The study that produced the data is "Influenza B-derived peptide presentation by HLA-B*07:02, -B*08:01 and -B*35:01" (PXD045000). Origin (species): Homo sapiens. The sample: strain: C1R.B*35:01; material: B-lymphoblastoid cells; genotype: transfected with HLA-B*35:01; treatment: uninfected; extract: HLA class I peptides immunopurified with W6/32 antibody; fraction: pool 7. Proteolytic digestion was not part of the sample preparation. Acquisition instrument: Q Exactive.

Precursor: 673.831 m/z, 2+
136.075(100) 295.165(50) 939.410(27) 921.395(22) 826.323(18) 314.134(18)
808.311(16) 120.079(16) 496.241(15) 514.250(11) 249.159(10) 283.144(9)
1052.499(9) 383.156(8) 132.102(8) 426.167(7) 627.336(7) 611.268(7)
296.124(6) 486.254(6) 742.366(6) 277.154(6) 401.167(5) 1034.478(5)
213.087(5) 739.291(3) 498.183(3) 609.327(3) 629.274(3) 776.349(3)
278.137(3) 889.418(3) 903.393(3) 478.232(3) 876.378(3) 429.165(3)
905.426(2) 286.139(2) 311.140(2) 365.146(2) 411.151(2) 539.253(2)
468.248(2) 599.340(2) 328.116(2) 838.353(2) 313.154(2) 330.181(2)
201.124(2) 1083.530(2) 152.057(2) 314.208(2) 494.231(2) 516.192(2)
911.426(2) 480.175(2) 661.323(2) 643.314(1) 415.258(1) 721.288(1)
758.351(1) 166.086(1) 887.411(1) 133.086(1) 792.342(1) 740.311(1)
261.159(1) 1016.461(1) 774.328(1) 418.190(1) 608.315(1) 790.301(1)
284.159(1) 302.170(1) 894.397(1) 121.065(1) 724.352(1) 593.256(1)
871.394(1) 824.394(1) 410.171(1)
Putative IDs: {"FYDPDTSIIYL": 0.99}
Molecular formula: C65H91N11O20 | Calculated mass: 1345.6442 Da | Bonds covered: 7 of 10 | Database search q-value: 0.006 | Species: Homo sapiens | Measured neutral mass: 1345.647 Da | Residues the ladder does not order: F1-Y2, P4-T6
Labelled peaks:
120.079,immonium F
132.102,y1
136.075,immonium Y
201.124,internal-SI
213.087,internal-DP
277.154,y2-H2O
283.144,a2
284.159,internal-TSI-H2O
295.165,y2
296.124,internal-PDT-H2O
302.170,internal-TSI
311.140,b2
314.134,internal-PDT
314.208,internal-SII
328.116,internal-DPD
401.167,internal-PDTS
415.258,internal-TSII
426.167,b3
429.165,internal-DPDT
514.250,internal-PDTSI
627.336,internal-PDTSII
721.288,b6-H2O
739.291,b6
808.311,b7-H2O
826.323,b7
921.395,b8-H2O
939.410,b8
1034.478,b9-H2O
1052.499,b9